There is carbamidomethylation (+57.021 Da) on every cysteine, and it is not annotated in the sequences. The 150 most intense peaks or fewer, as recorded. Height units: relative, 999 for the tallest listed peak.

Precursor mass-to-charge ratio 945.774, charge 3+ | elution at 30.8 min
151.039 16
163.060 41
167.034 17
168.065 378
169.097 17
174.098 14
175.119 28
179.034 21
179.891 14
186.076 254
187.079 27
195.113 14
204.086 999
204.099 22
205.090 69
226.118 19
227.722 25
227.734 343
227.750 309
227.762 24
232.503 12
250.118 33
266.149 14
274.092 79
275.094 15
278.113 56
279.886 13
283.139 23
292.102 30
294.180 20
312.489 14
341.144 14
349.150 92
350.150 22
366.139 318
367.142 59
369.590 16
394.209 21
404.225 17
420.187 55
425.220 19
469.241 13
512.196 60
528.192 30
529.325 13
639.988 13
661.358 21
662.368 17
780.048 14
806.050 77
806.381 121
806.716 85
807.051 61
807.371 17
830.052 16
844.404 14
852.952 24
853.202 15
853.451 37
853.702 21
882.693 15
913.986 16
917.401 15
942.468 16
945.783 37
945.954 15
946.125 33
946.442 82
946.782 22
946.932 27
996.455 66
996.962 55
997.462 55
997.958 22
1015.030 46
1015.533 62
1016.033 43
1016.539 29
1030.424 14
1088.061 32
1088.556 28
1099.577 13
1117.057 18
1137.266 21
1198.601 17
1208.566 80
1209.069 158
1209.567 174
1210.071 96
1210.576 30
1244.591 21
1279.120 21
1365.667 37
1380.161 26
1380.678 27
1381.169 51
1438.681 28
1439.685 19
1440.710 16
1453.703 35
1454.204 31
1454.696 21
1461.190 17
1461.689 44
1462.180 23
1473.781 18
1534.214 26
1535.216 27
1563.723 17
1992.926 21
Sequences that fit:
#1 NYAAPPVMPPAQCPPSTSWQQSHQR	fairly high
Elemental formula: C123H183N37O37S2; Calculated mass: 2834.3017 Da; Explained intensity: 17%; Backbone bonds with an ion: 6 of 24; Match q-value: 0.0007; Precursor neutral mass: 2834.300 Da
Ions assigned:
1209.567: y21++ 2nd isotope
1209.069: y21++ isotope
1210.071: y21++ 3rd isotope
349.150: b3
1208.566: y21++
996.455: y17++
278.113: b2
996.962: y17++ isotope
997.462: y17++ 2nd isotope
420.187: b4
250.118: a2
1438.681: y12
175.119: y1
997.958: y17++ 3rd isotope
350.150: b3 isotope
1439.685: y12 isotope
844.404: b8

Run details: Proteins were subjected to digestion with trypsin. Ion dissociation was performed by HCD.